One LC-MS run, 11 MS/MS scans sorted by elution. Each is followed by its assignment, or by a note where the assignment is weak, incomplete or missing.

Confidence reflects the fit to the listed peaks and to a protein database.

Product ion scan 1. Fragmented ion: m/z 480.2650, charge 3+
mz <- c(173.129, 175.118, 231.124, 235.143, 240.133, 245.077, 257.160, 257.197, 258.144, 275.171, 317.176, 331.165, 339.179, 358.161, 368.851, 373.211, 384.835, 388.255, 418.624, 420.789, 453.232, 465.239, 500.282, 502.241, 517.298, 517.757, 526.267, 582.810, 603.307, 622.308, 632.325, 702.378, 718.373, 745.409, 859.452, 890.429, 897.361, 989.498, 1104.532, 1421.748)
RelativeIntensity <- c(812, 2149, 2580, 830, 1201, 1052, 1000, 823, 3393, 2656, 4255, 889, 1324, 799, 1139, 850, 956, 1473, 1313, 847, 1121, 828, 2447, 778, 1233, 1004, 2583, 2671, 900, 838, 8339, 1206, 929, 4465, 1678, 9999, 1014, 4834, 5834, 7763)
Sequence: KKHWNLDELQK (confident, 99%)
Chemical formula: C65H103N19O18
Measured neutral mass: 1437.773 Da
Interpreted peaks: 275.171 = y2; 388.255 = y3; 517.298 = y4; 632.325 = y5; 745.409 = y6; 373.211 = y6²⁺; 859.452 = y7; 257.197 = b2; 526.267 = b8²⁺; 582.810 = b9²⁺; 257.160 = y2-H2O; 258.144 = y2-NH3; 339.179 = b5-NH3²⁺; 453.232 = b7-NH3²⁺; 517.757 = b8-NH3²⁺; 358.161 = int LDE

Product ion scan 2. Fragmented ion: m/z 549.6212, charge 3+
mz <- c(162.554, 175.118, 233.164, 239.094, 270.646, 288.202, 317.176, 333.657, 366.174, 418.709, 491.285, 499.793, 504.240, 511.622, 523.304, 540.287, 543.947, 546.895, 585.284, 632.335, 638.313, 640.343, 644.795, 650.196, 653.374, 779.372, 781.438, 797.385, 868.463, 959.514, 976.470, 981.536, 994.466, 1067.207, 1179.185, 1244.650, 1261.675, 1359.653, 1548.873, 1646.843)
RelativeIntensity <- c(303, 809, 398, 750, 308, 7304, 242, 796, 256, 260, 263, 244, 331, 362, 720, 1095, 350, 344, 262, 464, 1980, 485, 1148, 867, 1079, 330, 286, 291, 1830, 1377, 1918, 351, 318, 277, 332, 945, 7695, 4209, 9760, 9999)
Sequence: RRS[+79.9663]SVLSQLHDIR (tentative, 55%); alternatively RRSS[+79.9663]VLSQLHDIR (tentative, 45%)
The doubt is over which residue is modified.
Measured neutral mass: 1645.842 Da
Interpreted peaks for the leading candidate: 175.118 = y1; 288.202 = y2; 540.287 = y4; 270.646 = y4²⁺; 653.374 = y5; 781.438 = y6; 868.463 = y7; 981.536 = y8; 491.285 = y8²⁺; 333.657 = b5²⁺; 994.466 = b8; 1244.650 = b10; 1359.653 = b11; 976.470 = b8-H2O; 1261.675 = b11-H3PO4; 543.947 = p-NH3³⁺; 1646.843 = p; 366.174 = int LHD

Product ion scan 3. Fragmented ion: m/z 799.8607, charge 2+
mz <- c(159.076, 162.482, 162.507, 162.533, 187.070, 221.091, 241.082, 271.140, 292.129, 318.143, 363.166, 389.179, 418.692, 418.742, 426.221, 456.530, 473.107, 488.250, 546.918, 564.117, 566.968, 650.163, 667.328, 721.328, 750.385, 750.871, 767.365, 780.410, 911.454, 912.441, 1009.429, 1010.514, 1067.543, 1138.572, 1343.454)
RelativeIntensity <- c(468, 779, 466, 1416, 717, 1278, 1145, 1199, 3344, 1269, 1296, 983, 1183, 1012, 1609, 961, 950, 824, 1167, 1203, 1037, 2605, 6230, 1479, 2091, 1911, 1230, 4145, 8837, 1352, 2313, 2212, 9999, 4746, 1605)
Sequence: YGAAAGVMITAS[+79.9663]HNR (leaning, 75%); alternatively YGAAAGVMIT[+79.9663]ASHNR (doubtful, 25%)
The doubt is over which residue is modified.
Measured neutral mass: 1597.707 Da
Interpreted peaks for the leading candidate: 426.221 = y3; 1009.429 = y8; 221.091 = b2; 292.129 = b3; 363.166 = b4; 721.328 = b8; 667.328 = y6-H3PO4; 780.410 = y7-H3PO4; 911.454 = y8-H3PO4; 1010.514 = y9-H3PO4; 1067.543 = y10-H3PO4; 1138.572 = y11-H3PO4; 750.871 = p-H3PO4²⁺; 271.140 = int GAAA

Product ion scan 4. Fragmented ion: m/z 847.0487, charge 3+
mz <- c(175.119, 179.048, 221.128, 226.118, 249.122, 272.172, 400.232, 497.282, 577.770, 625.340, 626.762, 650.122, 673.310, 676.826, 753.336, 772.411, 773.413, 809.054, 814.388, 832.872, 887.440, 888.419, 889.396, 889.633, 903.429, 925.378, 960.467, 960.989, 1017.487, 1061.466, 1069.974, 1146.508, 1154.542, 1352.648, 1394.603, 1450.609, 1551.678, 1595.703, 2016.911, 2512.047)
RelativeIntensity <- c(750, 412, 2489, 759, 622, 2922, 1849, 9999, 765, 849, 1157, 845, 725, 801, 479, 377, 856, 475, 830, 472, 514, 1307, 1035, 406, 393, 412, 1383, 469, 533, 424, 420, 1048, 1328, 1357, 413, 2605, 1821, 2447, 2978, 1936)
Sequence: TFGESPQQLTPTPTEGDGEKS[+79.9663]PR (fairly confident, 90%)
Chemical formula: C104H164N29O43P
Measured neutral mass: 2538.124 Da
Interpreted peaks: 175.119 = y1; 272.172 = y2; 753.336 = y6; 925.378 = y8; 626.762 = y11²⁺; 1450.609 = y13; 1551.678 = y14; 832.872 = y15²⁺; 249.122 = b2; 1154.542 = y11-H3PO4; 577.770 = y11-H3PO4²⁺; 1352.648 = y13-H3PO4; 676.826 = y13-H3PO4²⁺; 960.467 = y18-H3PO4²⁺; 221.128 = a2; 814.388 = p-H3PO4³⁺

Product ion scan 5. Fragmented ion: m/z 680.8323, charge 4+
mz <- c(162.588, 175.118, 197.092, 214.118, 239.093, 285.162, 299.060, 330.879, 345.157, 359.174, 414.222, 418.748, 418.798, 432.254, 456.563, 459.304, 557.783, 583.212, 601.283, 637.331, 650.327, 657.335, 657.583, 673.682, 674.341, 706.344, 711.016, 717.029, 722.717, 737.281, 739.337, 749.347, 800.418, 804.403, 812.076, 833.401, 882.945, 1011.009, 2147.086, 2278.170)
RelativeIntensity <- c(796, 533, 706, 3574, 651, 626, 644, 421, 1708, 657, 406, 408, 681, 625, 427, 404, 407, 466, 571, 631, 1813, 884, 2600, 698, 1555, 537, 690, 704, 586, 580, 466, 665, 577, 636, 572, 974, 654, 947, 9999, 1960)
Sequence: VNMLQQQLSQEKS[+79.9663]TVEDIHKER (doubtful, 25%); alternatively VNMLQQQLS[+79.9663]QEKSTVEDIHKER (doubtful, 25%); alternatively VNMLQQQLSQEKST[+79.9663]VEDIHKER (doubtful, 10%); alternatively anything else (tentative, 40%)
The doubt is over which residue is modified.
Measured neutral mass: 2719.300 Da
Interpreted peaks for the leading candidate: 175.118 = y1; 432.254 = y3; 285.162 = y4²⁺; 214.118 = b2; 345.157 = b3; 2278.170 = y19-H3PO4; 197.092 = b2-NH3; 359.174 = int NML

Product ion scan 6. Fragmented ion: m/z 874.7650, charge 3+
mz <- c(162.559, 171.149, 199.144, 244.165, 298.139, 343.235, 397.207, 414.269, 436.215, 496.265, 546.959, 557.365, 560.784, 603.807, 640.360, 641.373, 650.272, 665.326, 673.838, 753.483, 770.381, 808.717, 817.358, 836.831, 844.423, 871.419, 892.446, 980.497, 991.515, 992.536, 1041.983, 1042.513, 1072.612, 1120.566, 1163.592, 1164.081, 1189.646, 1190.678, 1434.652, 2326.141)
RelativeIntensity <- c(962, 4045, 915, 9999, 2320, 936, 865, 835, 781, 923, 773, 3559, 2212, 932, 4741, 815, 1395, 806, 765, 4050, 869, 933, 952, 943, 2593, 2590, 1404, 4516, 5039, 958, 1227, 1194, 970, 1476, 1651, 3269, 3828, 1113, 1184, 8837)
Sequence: VVPSLEQHSLVSQAS[+79.9663]PDQPEAVPK (fairly confident, 90%)
Chemical formula: C111H181N30O41P
Measured neutral mass: 2621.273 Da
Interpreted peaks: 244.165 = y2; 343.235 = y3; 414.269 = y4; 640.360 = y6; 980.497 = y9; 808.717 = y22³⁺; 199.144 = b2; 1189.646 = b11; 1120.566 = y11-H3PO4; 560.784 = y11-H3PO4²⁺; 2326.141 = y22-H3PO4; 1163.592 = y22-H3PO4²⁺; 991.515 = b19-H3PO4²⁺; 171.149 = a2; 298.139 = int PEA; 397.207 = int PEAV

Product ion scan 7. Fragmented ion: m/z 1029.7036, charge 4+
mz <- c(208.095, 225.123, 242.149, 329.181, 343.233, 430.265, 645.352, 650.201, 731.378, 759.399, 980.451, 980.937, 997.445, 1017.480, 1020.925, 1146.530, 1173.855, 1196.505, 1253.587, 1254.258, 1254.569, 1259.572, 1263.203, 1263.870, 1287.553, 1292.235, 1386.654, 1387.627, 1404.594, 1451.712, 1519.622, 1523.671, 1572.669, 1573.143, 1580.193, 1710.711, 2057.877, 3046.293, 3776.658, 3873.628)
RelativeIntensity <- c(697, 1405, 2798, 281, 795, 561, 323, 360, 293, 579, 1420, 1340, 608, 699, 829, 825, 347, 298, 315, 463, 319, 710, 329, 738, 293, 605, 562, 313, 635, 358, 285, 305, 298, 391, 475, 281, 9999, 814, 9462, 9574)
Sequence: LQSGGGPVYIS[+79.9663]GQHFVSVKESDDEDEEEEENNTSPVK (doubtful, 30%); alternatively LQSGGGPVYISGQHFVS[+79.9663]VKESDDEDEEEEENNTSPVK (doubtful, 30%); alternatively LQSGGGPVYISGQHFVSVKES[+79.9663]DDEDEEEEENNTSPVK (doubtful, 25%)
The doubt is over which residue is modified.
Measured neutral mass: 4114.785 Da
Interpreted peaks for the leading candidate: 343.233 = y3; 430.265 = y4; 645.352 = y6; 759.399 = y7; 1017.480 = y9; 1146.530 = y10; 1404.594 = y12; 1519.622 = y13; 1710.711 = y29²⁺; 1263.203 = y34³⁺; 1292.235 = y35³⁺; 242.149 = b2; 329.181 = b3; 1196.505 = y21-NH3²⁺; 3046.293 = y27-H3PO4; 1523.671 = y27-H3PO4²⁺; 1580.193 = y28-H3PO4²⁺; 3776.658 = y35-H3PO4; 225.123 = b2-NH3

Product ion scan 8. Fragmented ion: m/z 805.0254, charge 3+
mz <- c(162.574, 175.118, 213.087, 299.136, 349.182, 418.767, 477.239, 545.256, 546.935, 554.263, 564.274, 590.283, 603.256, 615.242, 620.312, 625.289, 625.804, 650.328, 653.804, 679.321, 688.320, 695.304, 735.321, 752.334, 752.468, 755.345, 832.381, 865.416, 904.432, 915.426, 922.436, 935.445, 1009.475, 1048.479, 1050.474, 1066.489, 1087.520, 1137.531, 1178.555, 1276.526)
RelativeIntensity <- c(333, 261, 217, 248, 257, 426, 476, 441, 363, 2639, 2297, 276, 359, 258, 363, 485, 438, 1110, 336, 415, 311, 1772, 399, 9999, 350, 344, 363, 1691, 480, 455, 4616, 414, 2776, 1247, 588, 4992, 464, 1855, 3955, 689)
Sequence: S[+79.9663]TGALHAPDAFGAAGSGLGMSQSSR (tentative, 60%); alternatively ST[+79.9663]GALHAPDAFGAAGSGLGMSQSSR (tentative, 40%)
The doubt is over which residue is modified.
Measured neutral mass: 2412.054 Da
Interpreted peaks for the leading candidate: 175.118 = y1; 349.182 = y3; 477.239 = y4; 564.274 = y5; 695.304 = y6; 752.334 = y7; 865.416 = y8; 922.436 = y9; 1009.475 = y10; 1066.489 = y11; 1137.531 = y12; 603.256 = b12²⁺; 1276.526 = b13; 904.432 = y9-H2O; 1048.479 = y11-H2O; 299.136 = b4-H3PO4; 620.312 = b7-H3PO4; 554.263 = b12-H3PO4²⁺; 1178.555 = b13-H3PO4; 653.804 = b15-H3PO4²⁺; 213.087 = int PD

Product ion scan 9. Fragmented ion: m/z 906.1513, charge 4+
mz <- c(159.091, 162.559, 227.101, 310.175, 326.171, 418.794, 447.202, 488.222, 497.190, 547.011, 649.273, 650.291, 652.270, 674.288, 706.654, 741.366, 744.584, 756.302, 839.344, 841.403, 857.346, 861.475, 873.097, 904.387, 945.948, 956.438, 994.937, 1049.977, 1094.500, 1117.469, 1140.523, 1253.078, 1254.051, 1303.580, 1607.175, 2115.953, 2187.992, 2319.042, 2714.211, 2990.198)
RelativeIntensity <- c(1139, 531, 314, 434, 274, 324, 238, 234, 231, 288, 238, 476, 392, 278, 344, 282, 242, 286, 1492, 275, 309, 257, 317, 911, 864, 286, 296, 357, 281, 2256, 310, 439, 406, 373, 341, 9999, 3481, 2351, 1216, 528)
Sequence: RDS[+79.9663]FIGTPYWMAPEVVMC[+57.0215]ETSKDRPYDYK (fairly confident, 90%)
Chemical formula: C158H234N39O51PS3
Measured neutral mass: 3620.576 Da
Interpreted peaks: 310.175 = y2; 841.403 = y6; 956.438 = y7; 945.948 = y15²⁺; 2187.992 = y18; 1094.500 = y18²⁺; 2319.042 = y19; 1253.078 = y20²⁺; 756.302 = b6; 857.346 = b7; 1117.469 = b9; 652.270 = b10²⁺; 1049.977 = y17-H2O²⁺; 488.222 = b4-H3PO4; 839.344 = b7-H2O; 227.101 = int PE; 326.171 = int PEV; 447.202 = int PYW; 649.273 = int PYWMA; 159.091 = immonium W

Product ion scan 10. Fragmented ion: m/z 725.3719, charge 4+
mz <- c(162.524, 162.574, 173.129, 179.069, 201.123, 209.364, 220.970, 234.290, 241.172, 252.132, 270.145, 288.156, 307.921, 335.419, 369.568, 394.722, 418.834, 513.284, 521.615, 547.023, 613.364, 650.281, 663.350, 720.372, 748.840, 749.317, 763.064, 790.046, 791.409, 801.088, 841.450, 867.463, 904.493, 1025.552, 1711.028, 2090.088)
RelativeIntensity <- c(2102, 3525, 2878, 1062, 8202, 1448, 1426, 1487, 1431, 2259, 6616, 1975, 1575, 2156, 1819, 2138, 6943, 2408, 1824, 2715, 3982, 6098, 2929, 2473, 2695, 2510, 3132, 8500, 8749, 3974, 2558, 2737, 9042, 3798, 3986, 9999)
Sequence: ISSLLQS[+79.9663]PSFREELDVLIQEQMKK (leaning, 80%); alternatively ISSLLQSPS[+79.9663]FREELDVLIQEQMKK (doubtful, 5%)
The doubt is over which residue is modified.
Measured neutral mass: 2897.458 Da
Interpreted peaks for the leading candidate: 663.350 = y5; 791.409 = y6; 904.493 = y7; 2090.088 = y17; 201.123 = b2; 288.156 = b3; 270.145 = b3-H2O; 173.129 = a2

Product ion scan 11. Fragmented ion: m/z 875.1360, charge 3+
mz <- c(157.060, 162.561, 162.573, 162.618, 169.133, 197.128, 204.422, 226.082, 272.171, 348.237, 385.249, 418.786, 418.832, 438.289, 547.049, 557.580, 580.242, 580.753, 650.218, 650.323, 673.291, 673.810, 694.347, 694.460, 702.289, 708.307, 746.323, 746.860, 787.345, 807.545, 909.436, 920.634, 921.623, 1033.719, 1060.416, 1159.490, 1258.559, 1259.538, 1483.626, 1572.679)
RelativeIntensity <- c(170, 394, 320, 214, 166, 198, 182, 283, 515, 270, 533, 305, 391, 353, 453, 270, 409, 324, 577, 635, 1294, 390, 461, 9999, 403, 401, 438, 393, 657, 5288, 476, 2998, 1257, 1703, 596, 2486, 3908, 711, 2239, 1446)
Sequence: [-17.0265]-QLES[+79.9663]PKPGC[+57.0215]VVSSSALLLPVLLPR (fairly confident, 90%)
Chemical formula: C115H196N29O36PS
Measured neutral mass: 2622.386 Da
Interpreted peaks: 272.171 = y2; 385.249 = y3; 694.460 = y6; 807.545 = y7; 920.634 = y8; 1033.719 = y9; 746.323 = b6; 1060.416 = b9; 1159.490 = b10; 580.242 = b10²⁺; 1258.559 = b11; 673.291 = b12²⁺; 708.307 = b13-NH3²⁺; 1572.679 = b15-H2O; 746.860 = b15-H3PO4²⁺; 787.345 = b15-NH3²⁺; 197.128 = a2

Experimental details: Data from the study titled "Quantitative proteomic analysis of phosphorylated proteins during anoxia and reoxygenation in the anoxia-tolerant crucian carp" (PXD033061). In terms of species, the sample is from Carassius carassius. Experimental condition: material: brain; extract: phosphopeptides (TiO2 enrichment). Protease: trypsin. The instrument in this experiment was Q Exactive.